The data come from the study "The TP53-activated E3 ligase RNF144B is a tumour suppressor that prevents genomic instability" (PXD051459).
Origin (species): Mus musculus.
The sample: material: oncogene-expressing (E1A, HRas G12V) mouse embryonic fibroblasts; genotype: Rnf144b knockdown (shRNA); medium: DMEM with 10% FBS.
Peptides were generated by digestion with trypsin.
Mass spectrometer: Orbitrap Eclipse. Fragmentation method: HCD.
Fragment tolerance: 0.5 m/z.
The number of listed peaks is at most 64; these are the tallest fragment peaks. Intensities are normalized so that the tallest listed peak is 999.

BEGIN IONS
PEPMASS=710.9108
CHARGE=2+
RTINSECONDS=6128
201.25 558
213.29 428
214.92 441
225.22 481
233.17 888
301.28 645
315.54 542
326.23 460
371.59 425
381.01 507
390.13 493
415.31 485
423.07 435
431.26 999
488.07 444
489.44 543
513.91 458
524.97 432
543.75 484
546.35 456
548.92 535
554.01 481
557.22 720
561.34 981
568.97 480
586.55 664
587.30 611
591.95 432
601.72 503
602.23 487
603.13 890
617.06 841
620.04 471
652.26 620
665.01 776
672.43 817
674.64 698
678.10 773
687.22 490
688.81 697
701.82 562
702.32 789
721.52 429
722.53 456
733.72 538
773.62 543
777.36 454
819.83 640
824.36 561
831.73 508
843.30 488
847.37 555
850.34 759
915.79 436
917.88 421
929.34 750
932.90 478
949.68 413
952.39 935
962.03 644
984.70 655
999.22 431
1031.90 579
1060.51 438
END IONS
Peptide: QGFGALITSGKTLK
ID confidence: 90%
Monoisotopic mass: 1419.8086 Da
Precursor mass error: -1.1 ppm
Explained intensity: 8%
Bonds covered: 5 of 13
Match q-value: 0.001
Protein match: Phospholipid-transporting ATPase FetA (Atp8b5, A3FIN4)
Location: 1159-1172
Residues whose order the peaks leave open: Q1-G4, A5-L6, I7-S9, T12-K14
Fragment assignments: 390.13 b4+; 489.44 y4+; 546.35 y5+; 701.82 precursor-H2O++; 847.37 y8+; 1060.51 b11+